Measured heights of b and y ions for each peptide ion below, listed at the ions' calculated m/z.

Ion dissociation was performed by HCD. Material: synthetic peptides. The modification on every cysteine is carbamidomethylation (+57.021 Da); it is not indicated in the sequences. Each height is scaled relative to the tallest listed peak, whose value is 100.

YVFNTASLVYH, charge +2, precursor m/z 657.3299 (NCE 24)
156.077 (17) (y1);
263.139 (100) (b2);
319.140 (22) (y2);
410.207 (15) (b3);
418.208 (12) (y3);
524.250 (11) (b4);
526.264 (36) (y9(2+));
531.293 (7) (y4);
575.798 (4) (y10(2+));
618.325 (27) (y5);
625.298 (7) (b5);
689.362 (35) (y6);
696.335 (2) (b6);
783.367 (1) (b7);
790.409 (37) (y7);
896.451 (3) (b8);
904.452 (39) (y8);
995.520 (1) (b9);
1051.521 (87) (y9);
1150.589 (4) (y10)

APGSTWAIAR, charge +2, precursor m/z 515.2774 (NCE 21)
169.097 (11) (b2);
175.119 (2) (y1);
226.119 (3) (b3);
246.156 (4) (y2);
313.151 (6) (b4);
359.240 (3) (y3);
414.198 (4) (b5);
430.277 (7) (y4);
479.759 (100) (y9(2+));
600.278 (2) (b6);
616.357 (11) (y5);
671.315 (1) (b7);
717.404 (10) (y6);
784.399 (2) (b8);
804.436 (4) (y7);
861.458 (23) (y8);
958.510 (2) (y9)

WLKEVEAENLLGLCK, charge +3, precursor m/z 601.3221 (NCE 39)
147.113 (16) (y1);
295.670 (1) (y5(2+));
300.171 (8) (b2);
307.143 (100) (y2);
393.213 (1) (b6(2+));
420.228 (18) (y3);
428.266 (2) (b3);
428.732 (2) (b7(2+));
477.249 (85) (y4);
493.253 (1) (b8(2+));
557.308 (22) (b4);
590.333 (56) (y5);
623.329 (2) (y11(2+));
656.377 (7) (b5);
703.417 (12) (y6);
785.419 (9) (b6);
817.460 (9) (y7);
828.427 (1) (b14(2+));
856.456 (8) (b7);
946.503 (3) (y8);
985.499 (6) (b8);
1017.540 (2) (y9);
1099.542 (5) (b9)

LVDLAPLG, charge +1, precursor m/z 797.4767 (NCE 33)
189.123 (6) (y2);
213.160 (9) (b2);
286.176 (100) (y3);
328.187 (67) (b3);
357.213 (13) (y4);
441.271 (15) (b4);
512.308 (10) (b5);
609.361 (2) (b6)

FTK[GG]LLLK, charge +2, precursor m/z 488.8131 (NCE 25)
147.113 (92) (y1);
249.123 (52) (b2);
260.197 (51) (y2);
373.281 (14) (y3);
415.279 (27) (y6(2+));
486.365 (30) (y4);
491.261 (16) (b3);
604.345 (12) (b4);
717.429 (47) (b5);
728.503 (100) (y5);
829.551 (63) (y6);
830.513 (75) (b6)

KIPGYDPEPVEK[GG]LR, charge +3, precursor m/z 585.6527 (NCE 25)
175.119 (2) (y1);
242.186 (15) (b2);
288.203 (3) (y2);
330.195 (1) (y4(2+));
337.679 (1) (b6(2+));
386.205 (8) (b7(2+));
428.256 (100) (y6(2+));
450.727 (4) (b8(2+));
499.253 (5) (b9(2+));
530.341 (6) (y3);
541.304 (13) (y8(2+));
559.324 (3) (b5);
598.817 (2) (y9(2+));
659.383 (19) (y4);
674.351 (20) (b6);
757.386 (37) (y12(2+));
771.404 (3) (b7);
813.928 (2) (y13(2+));
855.505 (35) (y6);
900.446 (19) (b8);
1081.600 (5) (y8)

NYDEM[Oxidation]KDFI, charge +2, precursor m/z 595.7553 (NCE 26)
132.102 (26) (y1);
278.114 (39) (b2);
279.170 (11) (y2);
393.140 (8) (b3);
394.197 (3) (y3);
456.674 (19) (b7(2+));
522.292 (10) (y4);
530.208 (6) (b8(2+));
538.734 (14) (y8(2+));
669.328 (11) (y5);
798.370 (15) (y6);
912.340 (36) (b7);
913.397 (100) (y7);
1059.409 (30) (b8)

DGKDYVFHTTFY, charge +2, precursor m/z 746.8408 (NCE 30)
173.056 (5) (b2);
182.081 (33) (y1);
301.151 (32) (b3);
329.150 (100) (y2);
416.178 (77) (b4);
430.197 (8) (y3);
481.722 (33) (b8(2+));
531.245 (10) (y4);
532.246 (42) (b9(2+));
579.241 (31) (b5);
582.770 (25) (b10(2+));
656.304 (16) (b11(2+));
660.817 (5) (y10(2+));
668.304 (44) (y5);
678.309 (32) (b6);
689.327 (16) (y11(2+));
815.372 (34) (y6);
825.378 (37) (b7);
914.441 (16) (y7);
962.437 (34) (b8);
1063.484 (12) (b9);
1077.504 (16) (y8);
1164.532 (10) (b10);
1192.531 (26) (y9)

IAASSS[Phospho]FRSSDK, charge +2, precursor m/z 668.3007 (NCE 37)
147.113 (23) (y1);
185.128 (100) (b2);
256.166 (20) (b3);
262.140 (5) (y2);
436.204 (7) (y4);
592.305 (11) (y5);
739.373 (26) (y6);
1151.473 (5) (y10)

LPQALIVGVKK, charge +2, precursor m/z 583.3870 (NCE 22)
147.113 (8) (y1);
211.144 (9) (b2);
275.208 (7) (y2);
339.203 (4) (b3);
410.240 (7) (b4);
431.298 (6) (y4);
478.319 (17) (y9(2+));
523.324 (7) (b5);
526.845 (100) (y10(2+));
530.366 (6) (y5);
636.408 (5) (b6);
643.450 (9) (y6);
735.476 (4) (b7);
756.534 (8) (y7);
792.498 (1) (b8);
827.571 (10) (y8);
891.566 (7) (b9);
955.630 (13) (y9);
1019.661 (3) (b10);
1052.683 (1) (y10)

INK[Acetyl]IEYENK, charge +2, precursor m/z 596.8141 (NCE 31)
147.113 (9) (y1);
228.134 (26) (b2);
261.156 (47) (y2);
390.198 (17) (y3);
398.240 (93) (b3);
483.251 (13) (y7(2+));
511.324 (5) (b4);
540.272 (13) (y8(2+));
553.262 (49) (y4);
640.366 (4) (b5);
682.304 (89) (y5);
795.388 (100) (y6);
965.494 (69) (y7);
1079.537 (48) (y8)

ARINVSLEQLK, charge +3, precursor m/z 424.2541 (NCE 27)
147.113 (6) (y1);
228.146 (8) (b2);
260.197 (11) (y2);
277.674 (4) (b5(2+));
315.695 (6) (y5(2+));
321.190 (11) (b6(2+));
341.230 (4) (b3);
388.255 (10) (y3);
455.272 (100) (b4);
517.298 (52) (y4);
554.341 (54) (b5);
630.382 (63) (y5);
641.373 (16) (b6);
717.414 (44) (y6);
754.457 (2) (b7)

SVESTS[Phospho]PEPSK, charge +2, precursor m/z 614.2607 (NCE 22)
147.113 (7) (y1);
187.108 (76) (b2);
316.150 (31) (b3);
331.198 (34) (y3);
403.182 (9) (b4);
521.210 (46) (y9(2+));
557.293 (14) (y5);
724.291 (19) (y6);
825.339 (19) (y7);
897.324 (23) (b8);
912.371 (65) (y8);
1041.414 (100) (y9)

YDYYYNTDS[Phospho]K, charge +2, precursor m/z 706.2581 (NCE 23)
279.098 (100) (b2);
442.161 (71) (b3);
530.186 (15) (y4);
567.213 (24) (y8(2+));
605.224 (16) (b4);
644.229 (30) (y5);
807.292 (81) (y6);
970.355 (58) (y7);
1133.419 (91) (y8);
1248.446 (22) (y9)